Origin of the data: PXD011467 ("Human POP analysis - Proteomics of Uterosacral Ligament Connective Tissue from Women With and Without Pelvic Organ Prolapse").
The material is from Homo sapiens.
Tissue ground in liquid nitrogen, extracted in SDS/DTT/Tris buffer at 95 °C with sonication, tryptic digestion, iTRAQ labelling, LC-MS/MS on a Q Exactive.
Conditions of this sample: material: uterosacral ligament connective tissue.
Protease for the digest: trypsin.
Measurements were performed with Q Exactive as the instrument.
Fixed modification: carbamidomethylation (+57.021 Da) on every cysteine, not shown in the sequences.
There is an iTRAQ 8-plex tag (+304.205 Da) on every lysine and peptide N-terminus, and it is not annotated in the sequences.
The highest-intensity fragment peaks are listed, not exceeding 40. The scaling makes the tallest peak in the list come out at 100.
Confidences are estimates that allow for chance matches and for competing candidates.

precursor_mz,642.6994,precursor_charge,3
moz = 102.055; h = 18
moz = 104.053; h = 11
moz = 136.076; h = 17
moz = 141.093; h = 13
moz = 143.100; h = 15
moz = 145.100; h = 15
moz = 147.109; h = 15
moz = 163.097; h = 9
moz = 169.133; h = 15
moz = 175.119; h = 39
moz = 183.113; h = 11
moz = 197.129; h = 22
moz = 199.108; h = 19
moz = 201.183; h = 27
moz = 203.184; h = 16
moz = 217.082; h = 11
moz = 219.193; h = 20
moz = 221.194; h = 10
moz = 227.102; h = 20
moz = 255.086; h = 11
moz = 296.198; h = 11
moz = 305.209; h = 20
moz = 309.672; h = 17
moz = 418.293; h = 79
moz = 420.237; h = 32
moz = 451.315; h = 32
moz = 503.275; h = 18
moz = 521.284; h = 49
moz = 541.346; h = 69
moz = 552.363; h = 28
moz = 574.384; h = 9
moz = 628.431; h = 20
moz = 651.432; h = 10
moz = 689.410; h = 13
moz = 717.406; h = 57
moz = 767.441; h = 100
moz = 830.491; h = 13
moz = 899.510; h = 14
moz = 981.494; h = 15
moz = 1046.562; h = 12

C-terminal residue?
Arginine, symbol R.

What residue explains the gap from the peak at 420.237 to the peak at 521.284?
With a residue mass of 101.048, threonine (T) matches the gap of 101.047.

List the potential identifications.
{"DTPVLSELPEPVVAR": "very high, 99%"}

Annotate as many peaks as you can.
immonium E = 102.055, internal-PV-CO = 169.133, y1 = 175.119, internal-PV = 197.129, internal-TP = 199.108, internal-SE = 217.082, internal-PE = 227.102, internal-PVV = 296.198, whole tag = 305.209, b1 = 420.237, b2-H2O = 503.275, b2 = 521.284, y5 = 541.346, a4 = 689.410, b4 = 717.406, y7 = 767.441, b5 = 830.491, b6-H2O = 899.510, b7 = 1046.562

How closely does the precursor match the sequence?
The theoretical value, m/z 642.6998, yields a relative error of -0.7 ppm.

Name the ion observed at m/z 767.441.
The peak at m/z 767.441 belongs to y7, i.e. the last 7 residues (PEPVVAR), charge 1+.

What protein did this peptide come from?
Adipocyte enhancer-binding protein 1 (AEBP1, Q8IUX7), residues 504 to 518.

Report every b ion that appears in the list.
b1, b2, b4, b5 and b7.